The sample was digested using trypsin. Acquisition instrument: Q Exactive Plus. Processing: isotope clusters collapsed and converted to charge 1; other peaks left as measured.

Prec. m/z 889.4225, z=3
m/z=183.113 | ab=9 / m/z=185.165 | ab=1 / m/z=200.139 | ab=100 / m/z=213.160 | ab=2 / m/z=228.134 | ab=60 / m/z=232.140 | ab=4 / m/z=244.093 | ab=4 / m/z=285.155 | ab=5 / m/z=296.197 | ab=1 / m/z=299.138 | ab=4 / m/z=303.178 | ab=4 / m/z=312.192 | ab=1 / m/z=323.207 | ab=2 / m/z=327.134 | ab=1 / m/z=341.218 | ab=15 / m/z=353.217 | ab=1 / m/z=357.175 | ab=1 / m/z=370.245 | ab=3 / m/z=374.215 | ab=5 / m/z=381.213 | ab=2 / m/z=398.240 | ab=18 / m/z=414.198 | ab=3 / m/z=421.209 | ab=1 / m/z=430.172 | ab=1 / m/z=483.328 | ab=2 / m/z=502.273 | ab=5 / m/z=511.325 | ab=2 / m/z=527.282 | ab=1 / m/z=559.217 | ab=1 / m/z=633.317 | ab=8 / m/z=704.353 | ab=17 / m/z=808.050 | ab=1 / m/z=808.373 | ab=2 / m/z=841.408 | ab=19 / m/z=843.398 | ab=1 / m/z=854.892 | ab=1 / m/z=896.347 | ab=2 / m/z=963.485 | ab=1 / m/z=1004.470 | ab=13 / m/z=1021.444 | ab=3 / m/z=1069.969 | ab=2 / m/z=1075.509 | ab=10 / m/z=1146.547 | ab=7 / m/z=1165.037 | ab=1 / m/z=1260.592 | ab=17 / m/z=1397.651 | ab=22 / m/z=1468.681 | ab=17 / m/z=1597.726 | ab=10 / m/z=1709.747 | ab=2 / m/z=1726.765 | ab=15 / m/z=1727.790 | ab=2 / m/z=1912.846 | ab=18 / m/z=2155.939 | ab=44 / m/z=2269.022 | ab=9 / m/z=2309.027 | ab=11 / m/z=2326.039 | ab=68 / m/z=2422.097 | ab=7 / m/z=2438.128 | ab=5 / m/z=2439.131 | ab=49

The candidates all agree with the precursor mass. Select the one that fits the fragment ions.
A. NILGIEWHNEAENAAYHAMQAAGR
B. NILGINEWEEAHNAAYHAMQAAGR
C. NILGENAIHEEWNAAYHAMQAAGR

Chosen: B (NILGINEWEEAHNAAYHAMQAAGR).

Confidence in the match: 0.99
Ion assignments:
y2 232.140
y3 303.178
y4 374.215
y5 502.273
y6 633.317
y7 704.353
y8 841.408
y8^2+ 421.209
y9 1004.470
y10 1075.509
y11 1146.547
y12 1260.592
y13 1397.651
y14 1468.681
y15 1597.726
y16 1726.765
y17 1912.846
y18^2+ 1021.444
y19 2155.939
y20 2269.022
y21 2326.039
y22 2439.131
b2 228.134
b3 341.218
b4 398.240
b5 511.325
y16-NH3 1709.747
y16-H2O^2+ 854.892
y19-NH3^2+ 1069.969
y21-NH3 2309.027
y22-NH3 2422.097
b3-H2O 323.207
b4-NH3 381.213
a2 200.139
a4 370.245
a5 483.328
internal NE 244.093
internal GIN 285.155
internal INE 357.175
internal GINE 414.198
internal NEW 430.172
internal NEWE 559.217